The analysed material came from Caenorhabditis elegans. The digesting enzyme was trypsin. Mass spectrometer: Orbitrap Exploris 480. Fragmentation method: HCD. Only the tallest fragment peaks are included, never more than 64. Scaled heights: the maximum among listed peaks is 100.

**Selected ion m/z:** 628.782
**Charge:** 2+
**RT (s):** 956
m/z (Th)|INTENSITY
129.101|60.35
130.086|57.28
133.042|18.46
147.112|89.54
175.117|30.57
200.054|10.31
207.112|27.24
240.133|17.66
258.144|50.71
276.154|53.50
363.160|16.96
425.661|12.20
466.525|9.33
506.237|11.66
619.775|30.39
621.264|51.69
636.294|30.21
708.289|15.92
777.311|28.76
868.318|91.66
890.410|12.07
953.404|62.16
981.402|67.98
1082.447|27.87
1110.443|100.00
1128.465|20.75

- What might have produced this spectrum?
  SFRDDSC(cam)LEK
P(correct): 0.99

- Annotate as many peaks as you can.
  y1-H2O (129.101), y1-NH3 (130.086), C(cam) immonium (133.042), y1 (147.112), a2 (207.112), y2-H2O (258.144), y2 (276.154), b7-H2O++ (425.661), b4 (506.237), parent-H2O++ (619.775), b5 (621.264), y5 (636.294), b6 (708.289), b7 (868.318), a8 (953.404), b8 (981.402), a9 (1082.447), b9 (1110.443)